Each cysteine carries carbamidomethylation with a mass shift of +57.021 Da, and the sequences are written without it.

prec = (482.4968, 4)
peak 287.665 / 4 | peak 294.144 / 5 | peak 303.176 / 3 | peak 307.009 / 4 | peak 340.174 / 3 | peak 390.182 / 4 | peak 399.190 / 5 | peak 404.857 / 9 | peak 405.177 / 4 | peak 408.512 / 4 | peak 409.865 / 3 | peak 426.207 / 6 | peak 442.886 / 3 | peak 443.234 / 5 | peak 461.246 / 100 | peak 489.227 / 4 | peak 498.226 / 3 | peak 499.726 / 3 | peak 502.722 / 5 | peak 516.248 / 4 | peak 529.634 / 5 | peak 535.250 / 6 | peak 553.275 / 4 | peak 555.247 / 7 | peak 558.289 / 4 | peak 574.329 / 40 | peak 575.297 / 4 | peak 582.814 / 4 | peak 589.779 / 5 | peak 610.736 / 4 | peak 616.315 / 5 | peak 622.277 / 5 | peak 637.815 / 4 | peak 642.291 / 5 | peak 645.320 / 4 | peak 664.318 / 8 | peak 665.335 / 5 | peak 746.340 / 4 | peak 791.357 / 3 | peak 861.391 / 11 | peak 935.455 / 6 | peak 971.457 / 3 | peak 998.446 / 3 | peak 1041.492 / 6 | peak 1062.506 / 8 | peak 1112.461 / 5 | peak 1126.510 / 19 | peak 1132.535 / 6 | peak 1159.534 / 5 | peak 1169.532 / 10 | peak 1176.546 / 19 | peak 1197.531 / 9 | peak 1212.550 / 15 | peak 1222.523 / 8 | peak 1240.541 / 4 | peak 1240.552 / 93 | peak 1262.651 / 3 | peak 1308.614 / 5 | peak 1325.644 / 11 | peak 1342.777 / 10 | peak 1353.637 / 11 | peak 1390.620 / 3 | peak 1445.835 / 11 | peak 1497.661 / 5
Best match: KM[+15.9949]EGHYVHAGNILGTQR
Probability correct: 99%
Could also be: none close
Mods: oxidation on M2; Chemical formula: C82H131N27O25S; Matched intensity: 62%; Bonds covered: 9 of 16; Source protein: Large ribosomal subunit protein bL27m (Mrpl27, Q99N92); Residues: 55-71; Organism: Mus musculus
Peak labels: 303.176 is y2; 461.246 is y4; 574.329 is y5; 287.665 is y5^2; 405.177 is b3; 861.391 is b7; 998.446 is b8; 499.726 is b8^2; 535.250 is b9^2; 1126.510 is b10; 1240.552 is b11; 1353.637 is b12; 443.234 is y4-H2O; 1062.506 is b10-CH4SO; 555.247 is b10-NH3^2; 1176.546 is b11-CH4SO; 1222.523 is b11-H2O; 1212.550 is a11; 1325.644 is a12

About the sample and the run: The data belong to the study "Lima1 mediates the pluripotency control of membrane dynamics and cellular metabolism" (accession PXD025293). The biological source of the sample is Mus musculus. Sample conditions: treatment: proximity-dependent biotinylation of Lima1 interactors; extract: anti-biotin antibody enrichment of biotinylated peptides. The proteins had been digested by trypsin. Tandem mass spectra were obtained on timsTOF Pro. Multiply charged fragments may be listed at their singly charged m/z, since the data were charge-deconvoluted.